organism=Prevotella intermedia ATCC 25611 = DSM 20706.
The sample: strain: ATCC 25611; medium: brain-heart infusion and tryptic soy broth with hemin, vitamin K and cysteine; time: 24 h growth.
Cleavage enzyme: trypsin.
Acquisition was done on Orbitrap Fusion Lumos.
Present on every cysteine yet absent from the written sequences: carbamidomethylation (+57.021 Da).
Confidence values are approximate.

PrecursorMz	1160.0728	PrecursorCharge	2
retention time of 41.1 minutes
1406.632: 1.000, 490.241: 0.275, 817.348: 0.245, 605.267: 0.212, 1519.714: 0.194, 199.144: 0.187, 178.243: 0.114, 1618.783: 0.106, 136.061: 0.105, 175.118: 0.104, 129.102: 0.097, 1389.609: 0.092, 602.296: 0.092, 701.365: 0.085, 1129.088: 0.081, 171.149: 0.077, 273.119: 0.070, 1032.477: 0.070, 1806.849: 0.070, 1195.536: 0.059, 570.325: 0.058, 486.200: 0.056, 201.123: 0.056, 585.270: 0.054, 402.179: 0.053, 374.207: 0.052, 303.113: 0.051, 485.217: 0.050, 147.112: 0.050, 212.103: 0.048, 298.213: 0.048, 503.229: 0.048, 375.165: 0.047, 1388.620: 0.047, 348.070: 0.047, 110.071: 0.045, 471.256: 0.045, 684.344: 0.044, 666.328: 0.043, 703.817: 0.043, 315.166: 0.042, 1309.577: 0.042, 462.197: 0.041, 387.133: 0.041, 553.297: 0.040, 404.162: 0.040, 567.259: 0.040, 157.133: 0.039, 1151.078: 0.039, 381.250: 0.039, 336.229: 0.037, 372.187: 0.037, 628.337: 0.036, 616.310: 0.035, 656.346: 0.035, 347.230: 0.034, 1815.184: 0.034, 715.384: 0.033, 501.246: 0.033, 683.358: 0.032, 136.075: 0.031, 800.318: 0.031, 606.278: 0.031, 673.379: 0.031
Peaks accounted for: 175.118 is y1, 490.241 is y3, 605.267 is y4, 817.348 is y6, 1032.477 is y8, 1195.536 is y9, 1309.577 is y10, 1406.632 is y11, 703.817 is y11++, 1519.714 is y12, 1618.783 is y13, 1806.849 is y15, 199.144 is b2, 298.213 is b3, 570.325 is b6, 701.365 is b7, 800.318 is y6-NH3, 1388.620 is y11-H2O, 1389.609 is y11-NH3, 381.250 is b4-H2O, 553.297 is b6-NH3, 683.358 is b7-H2O, 684.344 is b7-NH3, 171.149 is a2, 1151.078 is precursor-H2O++, 201.123 is VT internal, 212.103 is PN internal, 273.119 is TNG internal, 303.113 is NGM internal, 315.166 is VTN internal, 372.187 is VTNG internal, 375.165 is PNY internal, 402.179 is NGMV internal, 404.162 is TNGM internal, 462.197 is PNYS internal, 136.075 is Y immonium
Call: VVVTNGMVIPNYSKPDDWER
Chance of being right: 99%
Mods: none | Molecular formula: C103H159N27O32S | Monoisotopic mass: 2318.1365 Da | Error: -2.4 ppm | Intensity explained: 72% | Bond coverage: 14 of 19 | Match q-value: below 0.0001 | Protein match: Urocanate hydratase (hutU, A0A2A6EE48) | Protein positions: 176-195 | Measured neutral mass: 2318.131 Da | Order taken from the database: T4-N5, S13-K14, P15-D16, W18-E19